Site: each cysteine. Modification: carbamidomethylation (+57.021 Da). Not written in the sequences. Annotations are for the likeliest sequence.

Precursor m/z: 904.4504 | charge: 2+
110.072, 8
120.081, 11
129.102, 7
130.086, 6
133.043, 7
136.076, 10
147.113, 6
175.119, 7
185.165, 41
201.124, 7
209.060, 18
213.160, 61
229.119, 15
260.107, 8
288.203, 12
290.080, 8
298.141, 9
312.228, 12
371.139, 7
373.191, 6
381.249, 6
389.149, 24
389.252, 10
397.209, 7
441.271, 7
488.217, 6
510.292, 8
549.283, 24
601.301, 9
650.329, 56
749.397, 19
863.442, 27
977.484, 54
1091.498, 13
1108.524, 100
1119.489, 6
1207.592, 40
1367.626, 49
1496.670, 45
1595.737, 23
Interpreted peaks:
133.043: imm C(cam)
185.165: a(2)
201.124: internal VT
213.160: b(2)
229.119: internal VE
260.107: internal CV
288.203: y(2)
290.080: internal EC
312.228: b(3)
371.139: internal VEC-H2O
389.149: internal VEC
389.252: y(3)
441.271: b(4)
488.217: internal VVEC
549.283: y(4)
601.301: b(5)
650.329: y(5)
749.397: y(6)
863.442: y(7)
977.484: y(8)
1091.498: y(9)-NH3
1108.524: y(9)
1207.592: y(10)
1367.626: y(11)
1496.670: y(12)
1595.737: y(13)
Leading candidate: LVVECVMNNVTCTRI
Assignment confidence: 0.99
Mods: only the fixed ones | Theoretical neutral mass: 1806.8790 Da | Precursor mass error: +4.0 ppm | Intensity explained: 85% | Backbone bonds with an ion: 12 of 14 | Neutral mass: 1806.886 Da

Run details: organism=Homo sapiens. Sample conditions: material: stimulated saliva; extract: LysC and trypsin digest; method: nano-LC C18 reversed phase, Q Exactive HF, top12 DDA HCD. Precursor fragmentation: HCD.